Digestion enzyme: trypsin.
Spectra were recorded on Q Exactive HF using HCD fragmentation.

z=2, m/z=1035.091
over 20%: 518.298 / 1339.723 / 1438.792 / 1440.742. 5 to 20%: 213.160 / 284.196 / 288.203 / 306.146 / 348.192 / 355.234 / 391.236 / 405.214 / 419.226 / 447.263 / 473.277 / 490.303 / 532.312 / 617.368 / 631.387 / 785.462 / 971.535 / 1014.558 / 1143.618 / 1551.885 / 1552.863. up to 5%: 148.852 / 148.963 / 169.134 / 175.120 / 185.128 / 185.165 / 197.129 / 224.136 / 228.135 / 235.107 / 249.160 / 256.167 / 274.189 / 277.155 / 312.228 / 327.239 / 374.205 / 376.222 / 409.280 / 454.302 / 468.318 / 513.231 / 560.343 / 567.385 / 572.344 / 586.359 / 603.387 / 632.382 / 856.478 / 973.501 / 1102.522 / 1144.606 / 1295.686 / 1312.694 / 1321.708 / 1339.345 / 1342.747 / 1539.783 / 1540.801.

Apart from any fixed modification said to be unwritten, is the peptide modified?
No, none to report.

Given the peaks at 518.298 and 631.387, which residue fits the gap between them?
Observed 113.089, residue mass 113.084, matched to leucine or isoleucine (L/I).

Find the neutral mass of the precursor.
2068.167 Da, obtained as 2 × (m/z − 1.00728).

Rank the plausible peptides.
#1 VLAAYIVPVEGTAPTVAELR | 99%

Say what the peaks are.
175.120 (y1 +R), 288.203 (y2 +L), 785.462 (y7), 856.478 (y8 +A), 1014.558 (y10 +GT), 1143.618 (y11 +E), 1339.723 (y13 +PV), 1438.792 (y14 +V), 1551.885 (y15 +I), 213.160 (b2 +VL), 284.196 (b3 +A), 355.234 (b4 +A), 518.298 (b5 +Y), 631.387 (b6 +I), 1321.708 (y13-H2O), 185.165 (a2), 327.239 (a4), 490.303 (a5), 603.387 (a6), 169.134 (int(VP-CO)), 185.128 (int(LA)), 197.129 (int(VP)), 235.107 (int(AY)), 249.160 (int(YI-CO)), 256.167 (int(LAA)), 277.155 (int(YI)), 306.146 (int(AAY)), 348.192 (int(AYI)), 376.222 (int(YIV)), 409.280 (int(IVPV)), 419.226 (int(LAAY)), 447.263 (int(AYIV)), 473.277 (int(YIVP))

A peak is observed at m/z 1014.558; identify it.
m/z 1014.558 is labelled y10, which refers to the last 10 residues (GTAPTVAELR), charge 1+.